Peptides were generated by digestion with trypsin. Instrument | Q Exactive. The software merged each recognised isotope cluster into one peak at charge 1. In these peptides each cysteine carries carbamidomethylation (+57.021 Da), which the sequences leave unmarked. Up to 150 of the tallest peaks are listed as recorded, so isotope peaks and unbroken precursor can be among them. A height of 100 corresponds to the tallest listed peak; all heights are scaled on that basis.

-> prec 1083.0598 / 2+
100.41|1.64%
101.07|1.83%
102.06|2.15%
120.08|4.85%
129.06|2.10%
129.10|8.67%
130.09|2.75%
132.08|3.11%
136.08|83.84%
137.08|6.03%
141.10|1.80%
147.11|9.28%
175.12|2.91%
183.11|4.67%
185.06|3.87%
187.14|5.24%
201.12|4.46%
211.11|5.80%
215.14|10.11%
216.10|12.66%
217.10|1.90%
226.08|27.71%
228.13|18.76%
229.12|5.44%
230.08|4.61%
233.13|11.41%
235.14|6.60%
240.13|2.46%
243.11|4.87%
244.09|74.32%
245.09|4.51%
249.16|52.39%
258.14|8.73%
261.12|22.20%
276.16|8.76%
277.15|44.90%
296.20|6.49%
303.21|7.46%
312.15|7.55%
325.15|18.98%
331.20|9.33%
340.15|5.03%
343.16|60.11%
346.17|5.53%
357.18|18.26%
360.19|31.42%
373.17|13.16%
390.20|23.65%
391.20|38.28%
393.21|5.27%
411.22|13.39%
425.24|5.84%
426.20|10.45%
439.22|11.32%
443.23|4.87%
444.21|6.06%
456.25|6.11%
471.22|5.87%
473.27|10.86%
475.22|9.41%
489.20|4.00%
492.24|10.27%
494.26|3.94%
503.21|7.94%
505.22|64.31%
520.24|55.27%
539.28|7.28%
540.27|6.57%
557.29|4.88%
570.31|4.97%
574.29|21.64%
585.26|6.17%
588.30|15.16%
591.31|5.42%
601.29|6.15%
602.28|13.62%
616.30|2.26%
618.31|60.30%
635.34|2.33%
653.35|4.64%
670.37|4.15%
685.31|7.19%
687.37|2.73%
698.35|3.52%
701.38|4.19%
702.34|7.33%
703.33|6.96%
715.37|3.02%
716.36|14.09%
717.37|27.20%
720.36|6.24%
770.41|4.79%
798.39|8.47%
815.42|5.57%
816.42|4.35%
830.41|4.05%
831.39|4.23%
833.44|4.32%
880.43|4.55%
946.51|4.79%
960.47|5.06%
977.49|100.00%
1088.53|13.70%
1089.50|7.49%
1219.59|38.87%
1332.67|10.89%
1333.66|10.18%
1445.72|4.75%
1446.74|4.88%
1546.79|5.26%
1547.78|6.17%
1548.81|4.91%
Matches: {"YLNEVTLLNQPYVIDNEK": "99%"}
Elemental formula: C98H153N23O32
Calculated mass: 2164.1052 Da
Backbone bonds with an ion: 15 of 17
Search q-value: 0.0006
Measured neutral mass: 2164.105 Da
Stretches of unproven order: Y1-L2, N9-Q10
Peak annotations:
147.11,y1
276.16,y2
390.20,y3
505.22,y4
618.31,y5
717.37,y6
880.43,y7
977.49,y8
1219.59,y10
1332.67,y11
1546.79,y13
277.15,b2
391.20,b3
520.24,b4
720.36,b6
833.44,b7
946.51,b8
129.10,y1-H2O
130.09,y1-NH3
258.14,y2-H2O
373.17,y3-NH3
960.47,y8-NH3
1088.53,y9-NH3
503.21,b4-NH3
601.29,b5-H2O
602.28,b5-NH3
702.34,b6-H2O
703.33,b6-NH3
815.42,b7-H2O
816.42,b7-NH3
249.16,a2
492.24,a4
183.11,VT-H2O internal
187.14,TL-CO internal
201.12,VT internal
211.11,EV-H2O internal
215.14,TL internal
216.10,NE-CO internal
226.08,NE-H2O internal
228.13,LN internal
229.12,EV internal
230.08,DN internal
233.13,PY-CO internal
243.11,NQ internal
244.09,NE internal
261.12,PY internal
325.15,NEV-H2O internal
343.16,NEV internal
357.18,LNE internal
360.19,PYV internal
444.21,NEVT internal
456.25,LNEV internal
473.27,PYVI internal
588.30,PYVID internal
101.07,Imm-Q
102.06,Imm-E
136.08,Imm-Y
137.08,Imm-Y iso1
217.10,NE-CO internal iso1
245.09,NE internal iso1